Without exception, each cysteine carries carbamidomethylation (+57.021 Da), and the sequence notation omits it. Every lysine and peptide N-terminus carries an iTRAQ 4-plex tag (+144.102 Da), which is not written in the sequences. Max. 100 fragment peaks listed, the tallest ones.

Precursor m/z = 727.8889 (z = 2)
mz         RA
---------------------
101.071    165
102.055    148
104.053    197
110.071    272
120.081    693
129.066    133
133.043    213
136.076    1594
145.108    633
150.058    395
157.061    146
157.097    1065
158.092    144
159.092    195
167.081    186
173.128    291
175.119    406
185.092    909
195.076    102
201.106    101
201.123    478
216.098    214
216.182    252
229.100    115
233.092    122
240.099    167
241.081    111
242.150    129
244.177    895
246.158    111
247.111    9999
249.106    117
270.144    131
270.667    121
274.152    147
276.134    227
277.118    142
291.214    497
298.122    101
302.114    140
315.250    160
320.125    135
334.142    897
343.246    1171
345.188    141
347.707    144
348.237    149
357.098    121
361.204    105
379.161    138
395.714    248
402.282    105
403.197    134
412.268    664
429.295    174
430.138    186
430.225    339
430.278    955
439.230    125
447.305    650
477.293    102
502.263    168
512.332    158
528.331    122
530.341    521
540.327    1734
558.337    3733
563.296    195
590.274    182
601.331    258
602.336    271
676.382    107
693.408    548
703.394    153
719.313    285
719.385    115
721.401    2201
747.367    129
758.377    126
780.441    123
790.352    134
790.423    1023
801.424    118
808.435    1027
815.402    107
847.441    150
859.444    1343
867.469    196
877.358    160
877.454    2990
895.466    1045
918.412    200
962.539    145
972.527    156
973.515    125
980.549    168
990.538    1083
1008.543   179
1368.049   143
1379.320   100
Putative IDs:
* VVSQYSSLLSPM, confident, 99%
Modifications: only the fixed ones | Molecular formula: C62[13C]3H107N14[15N]O20S | Calculated mass: 1453.7609 Da | Precursor error: +1.6 ppm | Bond coverage: 11 of 11 | Neutral mass: 1453.763 Da | Peptide ends: one end was not made by the enzyme
Explained peaks:
150.058	y1
247.111	y2
334.142	y3
244.177	b1
343.246	b2
430.278	b3
558.337	b4
721.401	b5
808.435	b6
895.466	b7
1008.543	b8
229.100	y2-H2O
412.268	b3-H2O
540.327	b4-H2O
703.394	b5-H2O
790.423	b6-H2O
877.454	b7-H2O
990.538	b8-H2O
216.182	a1
315.250	a2
402.282	a3
530.341	a4
693.408	a5
780.441	a6
867.469	a7
980.549	a8
157.097	SP-CO internal
167.081	SP-H2O internal
173.128	SL-CO internal
185.092	SP internal
201.123	SL internal
216.098	SQ internal
379.161	SQY internal
101.071	imm Q
104.053	imm M
136.076	imm Y
145.108	whole tag

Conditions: The analysed material came from Mus musculus. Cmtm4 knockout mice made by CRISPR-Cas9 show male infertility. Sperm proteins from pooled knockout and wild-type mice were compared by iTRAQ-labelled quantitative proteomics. Recorded for this sample: material: sperm; itraq mix: Cmtm4 knockout and wild type. The peptides come from proteins digested with trypsin. Run on Q Exactive.